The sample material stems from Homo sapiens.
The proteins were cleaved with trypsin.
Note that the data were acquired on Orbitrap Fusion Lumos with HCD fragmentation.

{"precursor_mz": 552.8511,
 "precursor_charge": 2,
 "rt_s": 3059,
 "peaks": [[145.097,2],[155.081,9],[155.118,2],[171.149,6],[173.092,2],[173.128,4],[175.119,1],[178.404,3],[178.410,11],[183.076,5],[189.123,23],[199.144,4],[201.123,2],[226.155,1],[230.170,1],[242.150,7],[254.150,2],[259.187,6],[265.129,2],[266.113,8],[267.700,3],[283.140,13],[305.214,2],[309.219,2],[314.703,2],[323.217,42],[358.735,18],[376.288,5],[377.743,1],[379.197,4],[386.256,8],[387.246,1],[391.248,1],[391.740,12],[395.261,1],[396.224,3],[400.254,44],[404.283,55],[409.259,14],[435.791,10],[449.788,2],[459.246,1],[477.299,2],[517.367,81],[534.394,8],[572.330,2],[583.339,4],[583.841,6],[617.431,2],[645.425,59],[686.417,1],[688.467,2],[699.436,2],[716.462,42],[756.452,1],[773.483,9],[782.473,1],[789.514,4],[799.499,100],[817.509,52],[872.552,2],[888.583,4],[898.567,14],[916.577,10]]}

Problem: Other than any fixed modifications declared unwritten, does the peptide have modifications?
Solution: Yes: a TMTpro tag on the N-terminus.

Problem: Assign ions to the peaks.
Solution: internal AT-CO = 145.097, internal AT-H2O = 155.081, internal VV-CO = 171.149, internal AT = 173.092, internal TV-CO = 173.128, y2 = 189.123, internal VV = 199.144, internal TV = 201.123, internal LQ = 242.150, cleaved tag = 305.214, a1 = 376.288, b1 = 404.283, b2 = 517.367, a3 = 617.431, b3 = 645.425, a4 = 688.467, b4-NH3 = 699.436, b4 = 716.462, a5 = 789.514, b5-H2O = 799.499, b5 = 817.509, a6 = 888.583, b6-H2O = 898.567, b6 = 916.577

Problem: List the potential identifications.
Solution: [+304.2071]-VLQATVVA - high, 99%

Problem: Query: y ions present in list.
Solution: y2.

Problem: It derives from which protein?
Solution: 10 kDa heat shock protein, mitochondrial (HSPE1, P61604), residues 41 to 48.